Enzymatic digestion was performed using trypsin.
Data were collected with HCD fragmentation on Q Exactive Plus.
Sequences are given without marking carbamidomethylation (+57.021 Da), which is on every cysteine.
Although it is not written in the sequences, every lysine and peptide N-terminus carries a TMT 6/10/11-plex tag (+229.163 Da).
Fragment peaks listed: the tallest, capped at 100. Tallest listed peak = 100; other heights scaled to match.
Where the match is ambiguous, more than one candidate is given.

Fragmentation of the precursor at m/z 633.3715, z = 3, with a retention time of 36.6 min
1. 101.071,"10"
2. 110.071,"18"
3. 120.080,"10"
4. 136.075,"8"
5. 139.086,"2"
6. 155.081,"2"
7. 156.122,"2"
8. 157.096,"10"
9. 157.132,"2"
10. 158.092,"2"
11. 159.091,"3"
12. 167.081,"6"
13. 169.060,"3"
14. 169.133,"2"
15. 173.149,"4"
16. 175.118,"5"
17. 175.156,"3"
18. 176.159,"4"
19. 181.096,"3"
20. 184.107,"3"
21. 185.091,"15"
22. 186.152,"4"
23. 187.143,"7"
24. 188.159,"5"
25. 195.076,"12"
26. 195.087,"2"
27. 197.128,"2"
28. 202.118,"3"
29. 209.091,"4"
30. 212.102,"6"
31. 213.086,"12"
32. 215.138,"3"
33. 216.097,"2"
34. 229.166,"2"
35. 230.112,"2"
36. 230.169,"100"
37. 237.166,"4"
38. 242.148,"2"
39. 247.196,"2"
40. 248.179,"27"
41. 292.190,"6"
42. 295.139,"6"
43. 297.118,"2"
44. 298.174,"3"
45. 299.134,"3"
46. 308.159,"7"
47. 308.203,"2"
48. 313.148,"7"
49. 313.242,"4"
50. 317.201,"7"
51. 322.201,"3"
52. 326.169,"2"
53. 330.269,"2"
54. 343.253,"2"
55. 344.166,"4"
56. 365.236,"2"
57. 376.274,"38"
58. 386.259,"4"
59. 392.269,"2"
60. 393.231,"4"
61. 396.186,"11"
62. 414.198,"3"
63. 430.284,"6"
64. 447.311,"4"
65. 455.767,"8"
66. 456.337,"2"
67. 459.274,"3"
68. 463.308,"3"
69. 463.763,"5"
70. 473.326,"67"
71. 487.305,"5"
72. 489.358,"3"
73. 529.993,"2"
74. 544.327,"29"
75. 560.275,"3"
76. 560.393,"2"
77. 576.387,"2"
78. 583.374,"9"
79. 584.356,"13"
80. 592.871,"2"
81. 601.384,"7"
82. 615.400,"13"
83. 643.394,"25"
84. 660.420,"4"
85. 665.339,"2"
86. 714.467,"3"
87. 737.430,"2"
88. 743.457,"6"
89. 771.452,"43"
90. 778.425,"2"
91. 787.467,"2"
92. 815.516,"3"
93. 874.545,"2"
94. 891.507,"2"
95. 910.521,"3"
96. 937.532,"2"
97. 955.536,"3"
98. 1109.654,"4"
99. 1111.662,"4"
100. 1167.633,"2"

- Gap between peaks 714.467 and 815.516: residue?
  Gap 101.049: threonine (T), residue mass 101.048.

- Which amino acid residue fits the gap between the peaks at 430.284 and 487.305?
  A gap of 57.021 fits glycine (G), residue mass 57.021.

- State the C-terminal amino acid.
  Lysine, written K.

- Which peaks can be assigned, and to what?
  * 230.17 = intact tag
* 473.33 = y2
* 771.45 = b6
* 376.27 = y1
* 544.33 = b4
* 643.39 = b5
* 584.36 = y3-NH3
* 615.40 = a5
* 101.07 = Imm-Q
* 583.37 = y3-H2O
* 601.38 = y3
* 313.15 = int(QPS)
* 317.20 = b1
* 743.46 = a6
* 295.14 = int(QPS-H2O)
* 430.28 = b2
* 487.31 = b3
* 237.17 = y2++
* 1109.65 = y8-H2O
* 714.47 = y4
* 414.20 = int(PSQT)
* 955.54 = b8
* 815.52 = y5
* 937.53 = b8-H2O

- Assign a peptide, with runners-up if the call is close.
  1. SLGGVQPSQTIQPK	99%

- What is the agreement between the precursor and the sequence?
  The theoretical m/z is 633.3752, which gives an error of -5.9 ppm.